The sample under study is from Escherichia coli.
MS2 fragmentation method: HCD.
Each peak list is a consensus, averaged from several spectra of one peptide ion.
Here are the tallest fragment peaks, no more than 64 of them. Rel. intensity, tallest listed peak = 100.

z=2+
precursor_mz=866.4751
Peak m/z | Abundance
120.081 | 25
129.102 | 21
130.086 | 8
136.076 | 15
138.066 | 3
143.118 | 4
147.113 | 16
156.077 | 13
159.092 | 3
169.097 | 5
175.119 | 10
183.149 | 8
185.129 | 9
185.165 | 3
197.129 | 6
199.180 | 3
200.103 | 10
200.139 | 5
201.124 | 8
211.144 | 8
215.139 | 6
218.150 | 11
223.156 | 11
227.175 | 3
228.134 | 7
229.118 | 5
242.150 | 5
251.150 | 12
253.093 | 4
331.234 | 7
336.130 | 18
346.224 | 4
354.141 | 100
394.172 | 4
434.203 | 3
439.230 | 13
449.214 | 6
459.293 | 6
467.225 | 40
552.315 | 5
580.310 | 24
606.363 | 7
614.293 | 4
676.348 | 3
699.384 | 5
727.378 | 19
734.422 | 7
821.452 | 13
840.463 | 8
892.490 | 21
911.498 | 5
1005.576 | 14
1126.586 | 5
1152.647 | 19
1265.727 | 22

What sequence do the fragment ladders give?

From precursor m/z 866.4751 and charge 2+, the neutral mass comes to 1730.936 Da.

Stepping through the y ions from the C-terminus, beginning from water plus a proton (19.018):
y1 147.113: +128.095 = K
y2 218.150: +71.037 = A
y3 331.234: +113.084 = L/I
y4 459.293: +128.059 = Q
y5 606.363: +147.070 = F
y(n) 734.422: +128.059 = a gap consistent with Q, or A + G
y(n) 821.452: +87.030 = S
y(n) 892.490: +71.038 = A
y(n) 1005.576: +113.086 = L/I
y(n) 1152.647: +147.071 = F
y(n) 1265.727: +113.080 = L/I
Between the last y ion and the whole peptide (MH+): 466.22 = an unresolved gap

With a proton (1.007) as the starting point, the b ladder from the N-terminus reads:
b(n) 354.141: +353.134 = an unresolved gap
b(n) 467.225: +113.084 = L/I
b(n) 580.310: +113.085 = L/I
b(n) 727.378: +147.068 = F
b(n) 840.463: +113.085 = L/I
b(n) 911.498: +71.035 = A
b(n) 1126.586: +215.088 = a gap consistent with N + T, or Q + S

These singly charged ions give only part of the sequence: [353.134]LLFLAS[128.059]FQLAK. Read L as L or I.

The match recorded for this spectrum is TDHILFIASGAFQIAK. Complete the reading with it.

The gap of 353.134 is TDH, calculated 353.134.
The gap of 128.059 is GA, calculated 128.059.
The whole peptide comes to 1730.936 Da, against 1730.936 measured.

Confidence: near certain
Peak labels: 354.14 (b3), 467.23 (b4), 120.08 (immonium F), 580.31 (b5), 1265.73 (y12), 892.49 (y9), 129.10 (y1-H2O), 1152.65 (y11), 727.38 (b6), 336.13 (b3-H2O), 147.11 (y1), 1005.58 (y10), 439.23 (a4), 821.45 (y8), 251.15 (internal HI), 223.16 (internal HI-CO), 218.15 (y2), 185.13 (internal IA), 130.09 (y1-NH3), 840.46 (b7), 201.12 (y2-NH3), 331.23 (y3), 606.36 (y5), 734.42 (y7), 459.29 (y4), 449.21 (b4-H2O), 911.50 (b8), 1126.59 (b11), 242.15 (internal QI), 699.38 (a6), 552.32 (a5), 200.14 (y2-H2O), 253.09 (internal DH), 227.18 (internal IL), 199.18 (internal IL-CO)